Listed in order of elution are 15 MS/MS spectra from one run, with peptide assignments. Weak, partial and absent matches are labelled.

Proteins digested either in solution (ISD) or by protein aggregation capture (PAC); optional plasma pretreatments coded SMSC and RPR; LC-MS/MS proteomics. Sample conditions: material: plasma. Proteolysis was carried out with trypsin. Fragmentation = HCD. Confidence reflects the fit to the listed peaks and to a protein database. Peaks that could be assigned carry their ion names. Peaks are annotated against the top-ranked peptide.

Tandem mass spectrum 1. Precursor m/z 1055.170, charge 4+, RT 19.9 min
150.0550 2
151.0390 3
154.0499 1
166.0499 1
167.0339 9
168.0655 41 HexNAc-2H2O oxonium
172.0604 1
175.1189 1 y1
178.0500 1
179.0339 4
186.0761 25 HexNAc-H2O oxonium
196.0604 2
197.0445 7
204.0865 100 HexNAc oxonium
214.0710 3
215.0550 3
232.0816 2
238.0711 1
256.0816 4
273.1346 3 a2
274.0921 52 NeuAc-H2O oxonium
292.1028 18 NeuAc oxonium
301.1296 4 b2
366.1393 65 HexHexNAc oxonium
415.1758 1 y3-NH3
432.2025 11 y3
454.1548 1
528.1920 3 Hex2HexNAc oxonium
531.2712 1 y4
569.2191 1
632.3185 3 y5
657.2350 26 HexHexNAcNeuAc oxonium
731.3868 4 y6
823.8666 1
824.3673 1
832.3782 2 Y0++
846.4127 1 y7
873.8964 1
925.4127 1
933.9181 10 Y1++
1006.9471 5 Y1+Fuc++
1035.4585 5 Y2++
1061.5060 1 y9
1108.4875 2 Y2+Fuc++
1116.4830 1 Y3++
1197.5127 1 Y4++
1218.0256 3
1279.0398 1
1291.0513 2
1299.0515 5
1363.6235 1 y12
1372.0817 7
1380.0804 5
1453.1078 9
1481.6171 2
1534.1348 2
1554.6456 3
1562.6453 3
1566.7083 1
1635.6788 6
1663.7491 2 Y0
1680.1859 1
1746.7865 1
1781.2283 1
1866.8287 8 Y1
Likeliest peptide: HYTN(HexNAc5Hex5Fuc1NeuAc2)SSQDVTVPC(cam)R
Probability correct: 90%

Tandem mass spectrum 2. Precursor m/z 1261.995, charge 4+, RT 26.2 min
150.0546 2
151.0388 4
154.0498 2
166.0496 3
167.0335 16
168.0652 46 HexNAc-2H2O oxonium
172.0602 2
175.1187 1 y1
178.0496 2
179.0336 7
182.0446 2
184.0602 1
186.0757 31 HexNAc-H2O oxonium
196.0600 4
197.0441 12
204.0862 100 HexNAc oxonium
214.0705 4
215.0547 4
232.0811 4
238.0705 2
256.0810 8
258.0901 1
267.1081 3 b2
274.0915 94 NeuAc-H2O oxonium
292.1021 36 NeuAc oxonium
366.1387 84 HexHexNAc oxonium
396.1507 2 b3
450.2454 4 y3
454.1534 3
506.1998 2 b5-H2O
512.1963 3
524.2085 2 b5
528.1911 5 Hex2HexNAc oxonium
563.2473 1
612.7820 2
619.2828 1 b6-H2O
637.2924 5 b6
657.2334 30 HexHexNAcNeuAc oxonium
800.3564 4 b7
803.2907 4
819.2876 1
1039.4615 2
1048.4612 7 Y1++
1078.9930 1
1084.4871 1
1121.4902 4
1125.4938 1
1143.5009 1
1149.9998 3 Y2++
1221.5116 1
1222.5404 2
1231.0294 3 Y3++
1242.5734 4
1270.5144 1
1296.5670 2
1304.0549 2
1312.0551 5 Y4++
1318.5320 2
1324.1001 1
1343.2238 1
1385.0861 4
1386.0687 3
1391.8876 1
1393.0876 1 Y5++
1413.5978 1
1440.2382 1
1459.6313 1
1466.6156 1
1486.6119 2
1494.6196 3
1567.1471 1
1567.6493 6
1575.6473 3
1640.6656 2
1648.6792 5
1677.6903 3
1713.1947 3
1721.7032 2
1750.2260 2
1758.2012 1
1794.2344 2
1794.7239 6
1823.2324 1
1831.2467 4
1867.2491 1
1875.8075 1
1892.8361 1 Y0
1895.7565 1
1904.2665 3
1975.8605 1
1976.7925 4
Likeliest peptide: EHEGAIYPDNTTDFQR plus an N-glycan near 3152 Da; its composition is open
Probability correct: 90%

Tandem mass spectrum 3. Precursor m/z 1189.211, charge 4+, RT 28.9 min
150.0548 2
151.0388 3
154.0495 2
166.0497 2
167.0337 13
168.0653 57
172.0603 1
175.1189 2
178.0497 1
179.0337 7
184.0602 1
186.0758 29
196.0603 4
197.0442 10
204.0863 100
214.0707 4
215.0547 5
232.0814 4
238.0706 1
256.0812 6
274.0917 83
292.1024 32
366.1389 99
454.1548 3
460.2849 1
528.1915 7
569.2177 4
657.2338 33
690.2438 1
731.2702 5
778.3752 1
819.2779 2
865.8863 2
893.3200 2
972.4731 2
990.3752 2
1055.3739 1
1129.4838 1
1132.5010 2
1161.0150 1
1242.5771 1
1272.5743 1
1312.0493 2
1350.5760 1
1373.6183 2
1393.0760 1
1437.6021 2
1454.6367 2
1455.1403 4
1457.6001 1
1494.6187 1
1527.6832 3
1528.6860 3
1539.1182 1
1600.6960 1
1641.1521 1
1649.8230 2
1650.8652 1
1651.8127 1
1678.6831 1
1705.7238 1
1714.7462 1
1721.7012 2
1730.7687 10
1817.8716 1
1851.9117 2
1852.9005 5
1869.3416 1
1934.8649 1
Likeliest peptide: unidentified

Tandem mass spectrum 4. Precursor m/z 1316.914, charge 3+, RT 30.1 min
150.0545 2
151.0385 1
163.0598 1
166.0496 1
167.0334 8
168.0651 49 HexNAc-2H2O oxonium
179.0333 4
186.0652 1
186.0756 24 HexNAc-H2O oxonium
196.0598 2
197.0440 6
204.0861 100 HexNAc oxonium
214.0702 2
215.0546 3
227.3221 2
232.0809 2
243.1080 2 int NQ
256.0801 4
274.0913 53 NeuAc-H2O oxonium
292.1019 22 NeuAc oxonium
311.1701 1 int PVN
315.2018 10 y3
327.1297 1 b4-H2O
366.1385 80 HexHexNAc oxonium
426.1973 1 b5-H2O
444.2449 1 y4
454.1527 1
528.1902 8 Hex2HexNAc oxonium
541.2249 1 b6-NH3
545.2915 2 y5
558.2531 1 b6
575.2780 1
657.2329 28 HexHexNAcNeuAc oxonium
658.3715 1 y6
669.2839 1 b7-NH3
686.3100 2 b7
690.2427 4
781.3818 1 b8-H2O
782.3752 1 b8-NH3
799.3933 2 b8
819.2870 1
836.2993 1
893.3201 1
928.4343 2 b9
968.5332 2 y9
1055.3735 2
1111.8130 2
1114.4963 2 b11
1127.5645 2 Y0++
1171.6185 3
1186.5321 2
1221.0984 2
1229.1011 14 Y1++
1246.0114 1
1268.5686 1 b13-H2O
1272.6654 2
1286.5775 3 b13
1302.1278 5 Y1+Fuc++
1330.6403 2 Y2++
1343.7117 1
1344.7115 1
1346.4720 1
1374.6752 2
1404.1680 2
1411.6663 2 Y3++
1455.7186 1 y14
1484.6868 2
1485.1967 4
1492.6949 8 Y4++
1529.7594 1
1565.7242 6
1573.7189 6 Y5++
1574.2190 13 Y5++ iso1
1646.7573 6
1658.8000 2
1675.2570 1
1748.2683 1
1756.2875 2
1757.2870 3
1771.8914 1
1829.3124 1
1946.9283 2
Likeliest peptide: ADGTVNQIEGEATPVN(HexNAc3Hex4Fuc1NeuAc1)LTEPAK
Probability correct: 90%

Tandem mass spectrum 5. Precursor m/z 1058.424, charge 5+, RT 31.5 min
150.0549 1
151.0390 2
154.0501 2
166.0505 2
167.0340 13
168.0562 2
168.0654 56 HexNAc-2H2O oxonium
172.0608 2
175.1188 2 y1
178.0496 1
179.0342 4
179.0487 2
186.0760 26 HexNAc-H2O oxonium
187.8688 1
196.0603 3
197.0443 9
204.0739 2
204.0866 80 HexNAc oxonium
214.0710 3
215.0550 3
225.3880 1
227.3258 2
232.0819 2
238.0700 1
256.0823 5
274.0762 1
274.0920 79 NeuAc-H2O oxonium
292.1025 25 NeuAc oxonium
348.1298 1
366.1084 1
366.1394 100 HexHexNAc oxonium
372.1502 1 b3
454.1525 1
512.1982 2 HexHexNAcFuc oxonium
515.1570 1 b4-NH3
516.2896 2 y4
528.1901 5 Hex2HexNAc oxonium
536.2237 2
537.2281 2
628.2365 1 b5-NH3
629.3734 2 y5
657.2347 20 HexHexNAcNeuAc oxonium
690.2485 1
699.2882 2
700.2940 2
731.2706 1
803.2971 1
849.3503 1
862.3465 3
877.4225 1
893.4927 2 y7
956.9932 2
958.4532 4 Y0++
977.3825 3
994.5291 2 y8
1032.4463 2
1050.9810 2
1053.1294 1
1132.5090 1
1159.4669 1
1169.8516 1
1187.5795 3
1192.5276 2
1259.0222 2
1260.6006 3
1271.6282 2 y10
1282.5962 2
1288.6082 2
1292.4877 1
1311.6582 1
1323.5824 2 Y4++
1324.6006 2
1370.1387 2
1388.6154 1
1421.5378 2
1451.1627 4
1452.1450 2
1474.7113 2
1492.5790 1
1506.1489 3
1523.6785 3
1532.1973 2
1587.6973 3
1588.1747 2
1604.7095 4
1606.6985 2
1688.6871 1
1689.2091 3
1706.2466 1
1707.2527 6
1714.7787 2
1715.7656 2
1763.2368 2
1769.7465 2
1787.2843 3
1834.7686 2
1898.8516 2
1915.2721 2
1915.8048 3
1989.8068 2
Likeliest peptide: QDQC(cam)IYN(HexNAc6Hex7Fuc1NeuAc3)TTYLNVQR
Probability correct: 90%

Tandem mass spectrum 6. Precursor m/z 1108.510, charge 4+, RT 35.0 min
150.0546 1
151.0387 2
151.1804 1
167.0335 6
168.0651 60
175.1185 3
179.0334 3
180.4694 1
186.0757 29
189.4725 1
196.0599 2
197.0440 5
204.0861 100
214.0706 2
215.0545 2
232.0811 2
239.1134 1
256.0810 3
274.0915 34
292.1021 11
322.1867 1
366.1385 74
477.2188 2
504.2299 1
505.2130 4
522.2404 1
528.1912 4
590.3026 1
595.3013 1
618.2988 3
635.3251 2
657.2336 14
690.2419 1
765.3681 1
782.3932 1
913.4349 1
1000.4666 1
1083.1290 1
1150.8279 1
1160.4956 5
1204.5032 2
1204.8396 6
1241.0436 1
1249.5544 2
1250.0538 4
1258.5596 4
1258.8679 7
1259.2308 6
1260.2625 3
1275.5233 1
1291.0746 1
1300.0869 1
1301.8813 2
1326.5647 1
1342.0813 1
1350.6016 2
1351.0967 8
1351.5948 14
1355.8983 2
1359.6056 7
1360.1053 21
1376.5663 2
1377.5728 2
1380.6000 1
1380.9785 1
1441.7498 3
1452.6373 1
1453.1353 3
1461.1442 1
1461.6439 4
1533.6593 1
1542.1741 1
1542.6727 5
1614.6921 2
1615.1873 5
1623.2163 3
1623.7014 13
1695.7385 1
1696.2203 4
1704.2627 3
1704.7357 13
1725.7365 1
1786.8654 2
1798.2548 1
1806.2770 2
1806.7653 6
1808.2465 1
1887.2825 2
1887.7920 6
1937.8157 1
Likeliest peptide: unidentified

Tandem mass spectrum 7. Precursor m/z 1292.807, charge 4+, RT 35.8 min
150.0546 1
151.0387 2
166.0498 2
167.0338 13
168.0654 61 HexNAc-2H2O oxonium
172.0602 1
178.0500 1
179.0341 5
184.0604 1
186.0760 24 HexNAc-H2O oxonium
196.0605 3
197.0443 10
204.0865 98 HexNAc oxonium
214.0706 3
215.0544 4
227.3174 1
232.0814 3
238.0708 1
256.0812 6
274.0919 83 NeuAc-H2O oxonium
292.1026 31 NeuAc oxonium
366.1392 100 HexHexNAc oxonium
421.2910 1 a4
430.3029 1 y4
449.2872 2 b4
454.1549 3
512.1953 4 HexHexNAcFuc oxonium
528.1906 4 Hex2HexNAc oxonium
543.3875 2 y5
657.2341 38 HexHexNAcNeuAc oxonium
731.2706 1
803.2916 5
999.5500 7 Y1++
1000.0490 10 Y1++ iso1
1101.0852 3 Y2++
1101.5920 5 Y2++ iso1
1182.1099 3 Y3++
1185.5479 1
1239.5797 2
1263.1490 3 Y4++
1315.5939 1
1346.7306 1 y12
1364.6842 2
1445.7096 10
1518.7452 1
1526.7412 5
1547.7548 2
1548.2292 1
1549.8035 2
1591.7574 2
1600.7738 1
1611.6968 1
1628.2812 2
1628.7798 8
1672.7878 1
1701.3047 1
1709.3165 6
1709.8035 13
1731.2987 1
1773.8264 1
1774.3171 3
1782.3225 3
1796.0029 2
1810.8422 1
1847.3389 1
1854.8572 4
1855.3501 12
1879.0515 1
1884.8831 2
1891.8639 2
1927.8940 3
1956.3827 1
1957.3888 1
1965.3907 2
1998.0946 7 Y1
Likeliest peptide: VVLHPN(HexNAc6Hex7Fuc1NeuAc3)YSQVDIGLIK selected as M+1
Probability correct: 90%

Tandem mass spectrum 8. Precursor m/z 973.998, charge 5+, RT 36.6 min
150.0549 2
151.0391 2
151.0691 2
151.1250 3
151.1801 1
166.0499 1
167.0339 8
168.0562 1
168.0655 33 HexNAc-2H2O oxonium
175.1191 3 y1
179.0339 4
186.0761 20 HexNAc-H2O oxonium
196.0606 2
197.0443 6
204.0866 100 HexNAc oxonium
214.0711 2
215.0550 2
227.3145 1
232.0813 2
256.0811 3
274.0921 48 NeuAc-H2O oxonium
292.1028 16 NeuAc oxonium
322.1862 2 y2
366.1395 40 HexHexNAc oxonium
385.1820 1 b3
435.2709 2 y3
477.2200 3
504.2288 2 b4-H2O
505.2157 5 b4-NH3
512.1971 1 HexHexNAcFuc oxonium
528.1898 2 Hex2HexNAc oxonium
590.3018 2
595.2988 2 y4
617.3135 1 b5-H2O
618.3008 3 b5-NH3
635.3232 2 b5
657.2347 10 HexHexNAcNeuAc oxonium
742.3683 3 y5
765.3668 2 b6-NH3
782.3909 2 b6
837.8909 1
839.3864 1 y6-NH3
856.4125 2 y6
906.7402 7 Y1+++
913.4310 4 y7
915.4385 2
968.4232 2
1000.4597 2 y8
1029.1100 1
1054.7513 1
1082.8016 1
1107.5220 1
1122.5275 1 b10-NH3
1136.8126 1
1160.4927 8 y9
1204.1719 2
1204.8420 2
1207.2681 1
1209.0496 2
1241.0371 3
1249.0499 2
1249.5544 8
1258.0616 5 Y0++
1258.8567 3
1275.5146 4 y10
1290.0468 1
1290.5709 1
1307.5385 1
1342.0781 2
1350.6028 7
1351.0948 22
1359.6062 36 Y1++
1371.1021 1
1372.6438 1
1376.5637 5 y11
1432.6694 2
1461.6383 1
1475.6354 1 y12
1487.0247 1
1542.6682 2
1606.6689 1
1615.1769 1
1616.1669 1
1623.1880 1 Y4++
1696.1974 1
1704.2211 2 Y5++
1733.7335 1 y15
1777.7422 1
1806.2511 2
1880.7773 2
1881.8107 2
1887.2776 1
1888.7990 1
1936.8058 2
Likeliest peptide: QQQHLFGSNVTDC(cam)SGNFC(cam)LFR with an N-glycan of composition HexNAc4Hex5Fuc1NeuAc2 (+2350.830 Da) (unlocalised)
Probability correct: 90%

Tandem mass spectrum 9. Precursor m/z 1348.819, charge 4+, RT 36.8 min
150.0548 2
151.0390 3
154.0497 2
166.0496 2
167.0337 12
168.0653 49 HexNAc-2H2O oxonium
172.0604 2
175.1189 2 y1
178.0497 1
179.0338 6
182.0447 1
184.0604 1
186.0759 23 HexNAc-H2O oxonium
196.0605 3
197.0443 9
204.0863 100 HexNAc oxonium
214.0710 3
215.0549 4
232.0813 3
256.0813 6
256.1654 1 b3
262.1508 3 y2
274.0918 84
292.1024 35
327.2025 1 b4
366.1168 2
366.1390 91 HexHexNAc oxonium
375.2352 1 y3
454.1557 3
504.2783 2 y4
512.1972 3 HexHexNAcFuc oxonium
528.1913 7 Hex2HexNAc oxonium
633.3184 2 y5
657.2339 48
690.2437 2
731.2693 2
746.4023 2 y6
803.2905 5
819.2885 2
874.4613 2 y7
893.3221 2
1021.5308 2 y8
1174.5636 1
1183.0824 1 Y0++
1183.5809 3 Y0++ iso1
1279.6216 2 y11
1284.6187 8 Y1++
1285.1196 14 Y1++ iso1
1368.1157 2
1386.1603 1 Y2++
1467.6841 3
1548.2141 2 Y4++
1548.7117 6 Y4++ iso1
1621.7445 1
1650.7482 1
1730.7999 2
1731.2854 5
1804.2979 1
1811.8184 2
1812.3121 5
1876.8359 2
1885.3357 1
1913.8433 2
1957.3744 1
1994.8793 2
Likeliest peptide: AALAAFNAQNNGSNFQLEEISR with an N-glycan of about 3026 Da, composition not settled, taking the precursor as the M+1 isotope peak
Probability correct: 90%

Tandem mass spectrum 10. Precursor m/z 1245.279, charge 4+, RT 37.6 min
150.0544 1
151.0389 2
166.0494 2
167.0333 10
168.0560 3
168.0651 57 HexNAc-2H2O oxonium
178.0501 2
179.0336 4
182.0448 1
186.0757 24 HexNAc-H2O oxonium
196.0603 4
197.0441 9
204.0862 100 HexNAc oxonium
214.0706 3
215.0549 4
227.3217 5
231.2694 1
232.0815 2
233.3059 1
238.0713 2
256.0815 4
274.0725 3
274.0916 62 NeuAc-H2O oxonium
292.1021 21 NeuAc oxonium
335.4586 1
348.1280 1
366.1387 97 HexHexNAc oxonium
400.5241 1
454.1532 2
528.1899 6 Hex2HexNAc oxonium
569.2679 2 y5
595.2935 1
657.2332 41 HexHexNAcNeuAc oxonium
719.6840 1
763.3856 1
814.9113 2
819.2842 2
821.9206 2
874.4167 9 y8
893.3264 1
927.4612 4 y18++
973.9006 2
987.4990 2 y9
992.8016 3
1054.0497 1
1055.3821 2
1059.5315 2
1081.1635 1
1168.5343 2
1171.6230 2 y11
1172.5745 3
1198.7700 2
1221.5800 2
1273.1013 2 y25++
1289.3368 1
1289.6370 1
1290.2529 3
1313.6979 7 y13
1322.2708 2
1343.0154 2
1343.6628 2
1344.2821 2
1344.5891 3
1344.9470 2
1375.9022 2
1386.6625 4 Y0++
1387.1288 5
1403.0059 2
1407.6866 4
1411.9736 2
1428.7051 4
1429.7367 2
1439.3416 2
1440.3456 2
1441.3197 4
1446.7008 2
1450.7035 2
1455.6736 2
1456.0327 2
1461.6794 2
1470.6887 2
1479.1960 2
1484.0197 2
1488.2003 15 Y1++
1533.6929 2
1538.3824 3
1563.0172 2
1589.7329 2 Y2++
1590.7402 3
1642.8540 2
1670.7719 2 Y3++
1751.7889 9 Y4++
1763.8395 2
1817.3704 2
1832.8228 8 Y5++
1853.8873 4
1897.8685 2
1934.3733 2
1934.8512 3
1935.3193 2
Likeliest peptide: N(HexNAc4Hex5NeuAc2)ISDGFDGIPDNVDAALALPAHSYSGR selected as M+1
Probability correct: 90%

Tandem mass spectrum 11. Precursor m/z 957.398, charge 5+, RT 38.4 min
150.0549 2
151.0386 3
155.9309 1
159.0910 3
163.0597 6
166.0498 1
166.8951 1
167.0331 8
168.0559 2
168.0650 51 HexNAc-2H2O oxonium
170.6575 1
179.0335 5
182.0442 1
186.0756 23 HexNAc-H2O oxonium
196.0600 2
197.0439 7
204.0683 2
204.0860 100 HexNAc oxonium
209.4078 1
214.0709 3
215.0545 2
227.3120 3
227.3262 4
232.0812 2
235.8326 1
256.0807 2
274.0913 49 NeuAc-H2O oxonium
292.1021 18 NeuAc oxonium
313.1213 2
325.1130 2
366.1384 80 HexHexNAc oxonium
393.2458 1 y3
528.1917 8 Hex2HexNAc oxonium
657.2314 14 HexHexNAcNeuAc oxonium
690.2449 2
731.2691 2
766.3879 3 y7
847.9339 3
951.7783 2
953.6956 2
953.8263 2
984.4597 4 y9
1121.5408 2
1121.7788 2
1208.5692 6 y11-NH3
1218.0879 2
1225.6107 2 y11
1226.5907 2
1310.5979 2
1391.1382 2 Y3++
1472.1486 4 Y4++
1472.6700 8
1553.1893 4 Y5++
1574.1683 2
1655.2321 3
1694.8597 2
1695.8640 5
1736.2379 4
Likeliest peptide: TLN(HexNAc5Hex6NeuAc2)QSSDELQLSMGNAMFVK
Probability correct: 90%

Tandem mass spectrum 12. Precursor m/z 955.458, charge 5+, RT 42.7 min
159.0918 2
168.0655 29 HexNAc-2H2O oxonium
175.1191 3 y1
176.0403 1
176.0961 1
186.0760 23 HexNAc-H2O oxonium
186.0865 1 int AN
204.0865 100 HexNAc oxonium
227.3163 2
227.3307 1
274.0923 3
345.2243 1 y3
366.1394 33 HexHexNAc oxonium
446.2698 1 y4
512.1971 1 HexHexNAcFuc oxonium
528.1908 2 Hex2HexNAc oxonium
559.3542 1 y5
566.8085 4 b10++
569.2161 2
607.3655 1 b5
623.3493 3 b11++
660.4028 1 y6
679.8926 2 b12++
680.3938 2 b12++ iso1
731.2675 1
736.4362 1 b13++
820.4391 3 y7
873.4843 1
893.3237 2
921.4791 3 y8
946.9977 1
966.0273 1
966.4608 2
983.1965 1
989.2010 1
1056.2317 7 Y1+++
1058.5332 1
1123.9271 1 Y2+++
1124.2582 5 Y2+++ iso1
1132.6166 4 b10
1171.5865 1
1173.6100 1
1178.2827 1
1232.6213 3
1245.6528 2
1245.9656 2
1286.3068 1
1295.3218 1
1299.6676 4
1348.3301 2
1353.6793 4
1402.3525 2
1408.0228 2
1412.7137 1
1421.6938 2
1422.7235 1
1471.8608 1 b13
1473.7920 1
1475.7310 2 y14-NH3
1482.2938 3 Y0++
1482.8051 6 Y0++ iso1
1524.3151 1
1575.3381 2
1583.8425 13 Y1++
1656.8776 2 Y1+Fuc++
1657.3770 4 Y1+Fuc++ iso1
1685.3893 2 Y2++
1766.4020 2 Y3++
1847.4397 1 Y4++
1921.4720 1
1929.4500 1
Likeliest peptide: LSLHRPALEDLLLGSEAN(HexNAc5Hex4Fuc1)LTC(cam)TLTGLR
Probability correct: 90%

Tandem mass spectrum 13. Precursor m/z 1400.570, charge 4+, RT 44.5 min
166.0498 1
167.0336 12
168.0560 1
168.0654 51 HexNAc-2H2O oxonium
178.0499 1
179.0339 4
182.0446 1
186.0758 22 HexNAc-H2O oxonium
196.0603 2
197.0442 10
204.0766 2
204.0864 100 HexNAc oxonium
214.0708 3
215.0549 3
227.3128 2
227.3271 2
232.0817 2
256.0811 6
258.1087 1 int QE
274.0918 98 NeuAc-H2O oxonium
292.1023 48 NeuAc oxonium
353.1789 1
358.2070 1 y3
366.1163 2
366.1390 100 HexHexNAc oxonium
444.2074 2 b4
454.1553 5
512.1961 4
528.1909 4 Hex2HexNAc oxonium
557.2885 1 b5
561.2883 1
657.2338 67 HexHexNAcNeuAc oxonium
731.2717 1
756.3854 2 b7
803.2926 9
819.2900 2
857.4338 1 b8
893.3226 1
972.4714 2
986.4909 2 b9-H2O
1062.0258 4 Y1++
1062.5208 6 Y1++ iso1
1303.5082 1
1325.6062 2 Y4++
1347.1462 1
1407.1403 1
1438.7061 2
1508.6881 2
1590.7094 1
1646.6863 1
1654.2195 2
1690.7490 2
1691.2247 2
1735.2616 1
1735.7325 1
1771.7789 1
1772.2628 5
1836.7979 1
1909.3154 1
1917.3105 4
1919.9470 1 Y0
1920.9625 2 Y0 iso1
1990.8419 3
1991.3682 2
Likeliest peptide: SVQEIQATFFYFTPNK carrying about 3679 Da of N-glycan of unsettled composition
Probability correct: 90%

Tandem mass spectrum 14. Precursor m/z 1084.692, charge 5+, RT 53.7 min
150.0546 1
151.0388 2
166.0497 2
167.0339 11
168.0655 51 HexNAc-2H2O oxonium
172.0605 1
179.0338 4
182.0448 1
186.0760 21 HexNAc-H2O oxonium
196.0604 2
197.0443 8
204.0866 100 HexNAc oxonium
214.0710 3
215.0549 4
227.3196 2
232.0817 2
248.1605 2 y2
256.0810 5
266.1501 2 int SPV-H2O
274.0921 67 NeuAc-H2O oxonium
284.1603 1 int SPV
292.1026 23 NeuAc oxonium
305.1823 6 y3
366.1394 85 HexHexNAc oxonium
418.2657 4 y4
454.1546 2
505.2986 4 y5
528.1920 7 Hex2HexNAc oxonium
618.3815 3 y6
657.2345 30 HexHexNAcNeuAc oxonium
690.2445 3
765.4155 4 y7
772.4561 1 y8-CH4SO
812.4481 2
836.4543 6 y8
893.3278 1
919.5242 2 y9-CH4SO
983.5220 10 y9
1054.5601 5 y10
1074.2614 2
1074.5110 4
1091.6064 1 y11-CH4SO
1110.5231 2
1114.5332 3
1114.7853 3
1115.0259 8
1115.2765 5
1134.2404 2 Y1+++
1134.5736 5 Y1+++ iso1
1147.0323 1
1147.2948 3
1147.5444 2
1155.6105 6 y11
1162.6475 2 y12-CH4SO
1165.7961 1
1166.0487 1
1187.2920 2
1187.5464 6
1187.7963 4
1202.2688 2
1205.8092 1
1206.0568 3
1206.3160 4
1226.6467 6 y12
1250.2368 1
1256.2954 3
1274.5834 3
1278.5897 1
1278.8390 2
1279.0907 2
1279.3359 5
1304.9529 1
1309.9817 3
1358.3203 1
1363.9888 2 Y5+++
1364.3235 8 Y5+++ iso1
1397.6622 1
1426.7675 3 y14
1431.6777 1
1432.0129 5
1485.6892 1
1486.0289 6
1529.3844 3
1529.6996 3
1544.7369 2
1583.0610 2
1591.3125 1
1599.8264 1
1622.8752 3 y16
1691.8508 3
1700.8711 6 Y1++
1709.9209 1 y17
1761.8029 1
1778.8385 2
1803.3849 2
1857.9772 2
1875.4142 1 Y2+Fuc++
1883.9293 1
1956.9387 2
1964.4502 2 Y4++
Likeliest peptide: QLAHQSNSTNIFFSPVSIATAFAM(ox)LSLGTK, glycosylated (about 2222 Da of glycan, composition uncertain)
Probability correct: 90%

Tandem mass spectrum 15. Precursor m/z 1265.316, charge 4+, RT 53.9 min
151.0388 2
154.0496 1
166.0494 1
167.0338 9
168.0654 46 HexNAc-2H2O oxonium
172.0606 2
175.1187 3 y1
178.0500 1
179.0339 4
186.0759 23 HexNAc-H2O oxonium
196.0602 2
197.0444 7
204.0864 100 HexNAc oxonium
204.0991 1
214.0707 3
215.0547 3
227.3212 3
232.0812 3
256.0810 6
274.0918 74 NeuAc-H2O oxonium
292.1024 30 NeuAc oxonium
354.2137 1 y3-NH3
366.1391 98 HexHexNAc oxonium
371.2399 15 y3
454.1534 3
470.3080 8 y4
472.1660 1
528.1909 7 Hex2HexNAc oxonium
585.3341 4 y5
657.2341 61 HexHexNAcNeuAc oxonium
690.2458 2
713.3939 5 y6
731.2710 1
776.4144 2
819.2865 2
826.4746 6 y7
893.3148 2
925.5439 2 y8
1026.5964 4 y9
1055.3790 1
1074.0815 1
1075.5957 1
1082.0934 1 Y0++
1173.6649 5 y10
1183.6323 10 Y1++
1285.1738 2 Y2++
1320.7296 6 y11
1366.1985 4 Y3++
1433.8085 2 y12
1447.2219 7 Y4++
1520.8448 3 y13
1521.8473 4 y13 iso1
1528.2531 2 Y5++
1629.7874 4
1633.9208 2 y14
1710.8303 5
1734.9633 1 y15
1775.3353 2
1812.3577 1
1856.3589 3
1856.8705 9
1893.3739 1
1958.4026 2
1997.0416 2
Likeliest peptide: VSNQTLSLFFTVLQDVPVR carrying about 2895 Da of N-glycan of unsettled composition
Probability correct: 90%